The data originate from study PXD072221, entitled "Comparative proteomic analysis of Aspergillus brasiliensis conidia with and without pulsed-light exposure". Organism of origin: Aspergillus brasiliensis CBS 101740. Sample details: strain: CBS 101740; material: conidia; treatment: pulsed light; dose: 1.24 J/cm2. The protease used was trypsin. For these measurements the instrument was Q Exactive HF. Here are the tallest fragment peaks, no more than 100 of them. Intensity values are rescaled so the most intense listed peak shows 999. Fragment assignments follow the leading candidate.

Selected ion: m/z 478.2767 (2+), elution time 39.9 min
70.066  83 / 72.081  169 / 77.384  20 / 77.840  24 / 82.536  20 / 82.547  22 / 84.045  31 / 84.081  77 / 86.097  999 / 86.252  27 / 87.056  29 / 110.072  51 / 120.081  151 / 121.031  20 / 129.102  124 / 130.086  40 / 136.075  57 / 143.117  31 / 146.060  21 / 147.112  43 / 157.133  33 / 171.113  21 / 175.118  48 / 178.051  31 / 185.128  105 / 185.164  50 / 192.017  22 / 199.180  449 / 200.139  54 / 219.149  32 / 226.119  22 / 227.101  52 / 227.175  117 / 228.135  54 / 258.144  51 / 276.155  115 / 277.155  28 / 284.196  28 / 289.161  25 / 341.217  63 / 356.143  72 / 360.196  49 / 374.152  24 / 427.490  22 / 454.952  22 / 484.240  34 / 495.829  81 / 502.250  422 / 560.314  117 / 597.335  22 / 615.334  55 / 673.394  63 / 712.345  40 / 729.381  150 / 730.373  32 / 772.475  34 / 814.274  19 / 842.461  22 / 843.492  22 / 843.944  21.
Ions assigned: 147.11 y(1); 276.16 y(2); 502.25 y(4); 615.33 y(5); 729.38 y(6); 842.46 y(7); 227.18 b(2); 341.22 b(3); 129.10 y(1)-H2O; 130.09 y(1)-NH3; 258.14 y(2)-H2O; 484.24 y(4)-H2O; 712.35 y(6)-NH3; 199.18 a(2); 200.14 LN-CO internal; 227.10 PE internal; 228.14 LN internal; 356.14 PEE internal; 70.07 P immonium; 84.05 E-H2O immonium; 84.08 K-NH3 immonium; 86.10 L/I immonium; 87.06 N immonium
What it could be:
* LLNLPEEK, 0.99
PTMs: none; Elemental formula: C43H74N10O14; Precursor error: +0.3 ppm; Share of listed intensity explained: 67%; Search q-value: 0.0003; Taxon: Aspergillus brasiliensis; Precursor neutral mass: 954.539 Da